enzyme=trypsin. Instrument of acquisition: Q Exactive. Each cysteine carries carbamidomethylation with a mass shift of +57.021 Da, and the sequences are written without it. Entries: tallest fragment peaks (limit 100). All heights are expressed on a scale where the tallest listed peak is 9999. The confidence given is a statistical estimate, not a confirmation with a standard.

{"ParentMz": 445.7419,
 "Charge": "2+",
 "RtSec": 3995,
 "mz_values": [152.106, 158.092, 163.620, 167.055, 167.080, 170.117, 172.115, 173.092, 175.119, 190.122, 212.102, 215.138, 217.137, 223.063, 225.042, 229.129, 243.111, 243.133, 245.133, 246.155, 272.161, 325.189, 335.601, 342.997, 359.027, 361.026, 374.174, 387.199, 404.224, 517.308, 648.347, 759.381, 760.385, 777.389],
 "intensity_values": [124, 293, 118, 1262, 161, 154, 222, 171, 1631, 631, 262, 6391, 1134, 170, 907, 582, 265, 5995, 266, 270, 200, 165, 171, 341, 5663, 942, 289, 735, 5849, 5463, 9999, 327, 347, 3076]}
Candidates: {"LEMLGTAR": "uncertain", "IEMLGTAR": "uncertain"}
Annotation for the first candidate: 158.092 (y1-NH3) | 173.092 (int. TA) | 175.119 (y1) | 215.138 (a2) | 217.137 (int. ML-CO) | 229.129 (y2-NH3) | 243.133 (b2) | 245.133 (int. ML) | 246.155 (y2) | 272.161 (int. LGT) | 374.174 (b3) | 387.199 (y4-NH3) | 404.224 (y4) | 517.308 (y5) | 648.347 (y6) | 759.381 (y7-H2O) | 777.389 (y7)